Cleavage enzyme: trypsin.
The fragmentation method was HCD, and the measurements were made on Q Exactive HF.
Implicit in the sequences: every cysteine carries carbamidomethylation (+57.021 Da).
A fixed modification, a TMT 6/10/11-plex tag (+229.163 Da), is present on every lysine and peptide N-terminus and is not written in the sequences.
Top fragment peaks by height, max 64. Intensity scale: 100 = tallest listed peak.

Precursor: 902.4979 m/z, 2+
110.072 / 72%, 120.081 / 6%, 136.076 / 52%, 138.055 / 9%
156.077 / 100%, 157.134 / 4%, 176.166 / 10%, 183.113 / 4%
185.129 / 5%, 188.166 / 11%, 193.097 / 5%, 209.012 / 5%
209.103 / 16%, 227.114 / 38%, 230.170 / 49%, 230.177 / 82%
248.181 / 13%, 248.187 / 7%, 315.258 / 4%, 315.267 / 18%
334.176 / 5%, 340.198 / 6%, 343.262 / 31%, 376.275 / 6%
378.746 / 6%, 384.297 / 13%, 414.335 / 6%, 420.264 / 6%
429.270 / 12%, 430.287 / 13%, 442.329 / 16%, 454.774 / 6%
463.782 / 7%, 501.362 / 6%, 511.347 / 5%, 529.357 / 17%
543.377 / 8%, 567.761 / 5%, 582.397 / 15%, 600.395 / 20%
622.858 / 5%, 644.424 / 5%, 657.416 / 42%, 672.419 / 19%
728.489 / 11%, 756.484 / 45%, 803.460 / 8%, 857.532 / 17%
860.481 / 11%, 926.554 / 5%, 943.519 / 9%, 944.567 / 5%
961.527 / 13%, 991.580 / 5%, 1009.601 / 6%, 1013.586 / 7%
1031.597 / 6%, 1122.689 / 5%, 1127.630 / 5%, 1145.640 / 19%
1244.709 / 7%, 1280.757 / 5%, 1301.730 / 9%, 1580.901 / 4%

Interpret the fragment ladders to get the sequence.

At charge 2+, a precursor m/z of 902.4979 gives a neutral mass of 1802.981 Da.

Take water plus a proton (19.018) as the start and read the y series from the C-terminus:
y1 156.077: +137.059 = H
y2 227.114: +71.037 = A
y3 340.198: +113.084 = L/I
Subtracting the last y ion from MH+: 1463.79 = a gap of unknown composition

b ions read from the N-terminal end; the starting point is a proton (1.007):
b2 430.287: +429.280 = a gap that fits L/I + S, or T + V, after taking off the terminal +229.16 (order open)
b3 529.357: +99.070 = V
b4 600.395: +71.038 = A
b5 657.416: +57.021 = G
b6 756.484: +99.068 = V
b7 857.532: +101.048 = T
b8 944.567: +87.035 = S
b9 1031.597: +87.030 = S
b10 1145.640: +114.043 = N
b11 1244.709: +99.069 = V
b12 1301.730: +57.021 = G

The complement of y 340.198 lies 163.07 from b 1301.730: Y

These steps get as far as {429.280}VAGVTSSNVGYLAH, leaving the gaps open. L = Leu or Ile.

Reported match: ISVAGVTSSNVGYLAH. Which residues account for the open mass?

- (+229.16)-IS: calculated 429.279, observed 429.280
Calculated mass 1802.973 Da; observed 1802.981 Da.

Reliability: very strong
Identified fragments: 156.077 y1, 227.114 y2, 340.198 y3, 430.287 b2, 529.357 b3, 600.395 b4, 657.416 b5, 756.484 b6, 857.532 b7, 944.567 b8, 1031.597 b9, 1145.640 b10, 1244.709 b11, 1301.730 b12, 209.103 y2-H2O, 511.347 b3-H2O, 926.554 b8-H2O, 1013.586 b9-H2O, 1127.630 b10-H2O, 315.258 a1, 501.362 a3, 728.489 a6, 157.134 int(LA-CO), 185.129 int(LA), 334.176 int(GYL), 110.072 Imm-H, 136.076 Imm-Y, 230.170 intact tag